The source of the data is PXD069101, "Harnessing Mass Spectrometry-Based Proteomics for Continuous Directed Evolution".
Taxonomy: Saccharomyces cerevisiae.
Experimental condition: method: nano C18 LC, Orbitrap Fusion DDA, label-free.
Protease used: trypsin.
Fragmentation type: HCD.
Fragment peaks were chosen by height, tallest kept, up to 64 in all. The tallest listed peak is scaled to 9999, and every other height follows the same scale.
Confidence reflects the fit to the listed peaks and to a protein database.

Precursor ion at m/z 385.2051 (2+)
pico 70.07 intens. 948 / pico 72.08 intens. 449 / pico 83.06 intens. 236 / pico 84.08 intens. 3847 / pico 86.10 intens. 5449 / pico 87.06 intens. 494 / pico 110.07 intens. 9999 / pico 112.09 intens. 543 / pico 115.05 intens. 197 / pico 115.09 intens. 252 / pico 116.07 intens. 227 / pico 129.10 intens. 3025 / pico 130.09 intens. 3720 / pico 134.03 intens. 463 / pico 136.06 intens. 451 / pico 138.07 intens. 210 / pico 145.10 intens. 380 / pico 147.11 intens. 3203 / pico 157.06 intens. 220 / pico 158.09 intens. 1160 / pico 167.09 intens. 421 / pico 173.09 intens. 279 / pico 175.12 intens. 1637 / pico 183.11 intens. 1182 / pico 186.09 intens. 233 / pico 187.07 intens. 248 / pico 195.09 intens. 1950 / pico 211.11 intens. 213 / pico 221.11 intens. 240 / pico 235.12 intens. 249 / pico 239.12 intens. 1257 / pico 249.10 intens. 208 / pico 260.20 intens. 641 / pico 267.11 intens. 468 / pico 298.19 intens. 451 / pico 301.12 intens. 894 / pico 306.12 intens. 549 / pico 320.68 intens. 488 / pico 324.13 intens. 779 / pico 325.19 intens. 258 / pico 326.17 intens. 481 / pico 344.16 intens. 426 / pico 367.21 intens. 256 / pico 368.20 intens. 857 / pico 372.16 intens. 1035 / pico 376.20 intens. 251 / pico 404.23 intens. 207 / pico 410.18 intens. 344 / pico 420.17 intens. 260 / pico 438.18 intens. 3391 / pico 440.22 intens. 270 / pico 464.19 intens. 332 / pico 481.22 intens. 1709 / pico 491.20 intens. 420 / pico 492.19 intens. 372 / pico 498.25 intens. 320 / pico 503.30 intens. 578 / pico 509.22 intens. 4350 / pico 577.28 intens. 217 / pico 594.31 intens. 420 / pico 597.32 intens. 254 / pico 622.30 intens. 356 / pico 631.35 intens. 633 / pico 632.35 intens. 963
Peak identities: y1 = 147.11, y2 = 260.20, y6 = 631.35, b2 = 195.09, b3 = 324.13, b4 = 438.18, b5 = 509.22, b6 = 622.30, y1-H2O = 129.10, y1-NH3 = 130.09, b3-H2O = 306.12, b4-H2O = 420.17, b5-H2O = 491.20, b5-NH3 = 492.19, a2 = 167.09, a4 = 410.18, a5 = 481.22, a6 = 594.31, internal-NA-CO = 158.09, internal-NA = 186.09, internal-GE = 187.07, internal-GEN = 301.12, internal-GENA = 372.16, K-NH3 immonium = 84.08, L/I immonium = 86.10, N immonium = 87.06, H immonium = 110.07, y6 isotope = 632.35
Best candidate: HGENALK at M+1 (85%); alternatively HEVTAGR (10%)
Different peptides fit this precursor.
Modifications: none; Chemical formula: C32H53N11O11; Monoisotopic mass: 767.3926 Da; Share of listed intensity explained: 76%; Neutral mass: 768.396 Da (M+1 peak)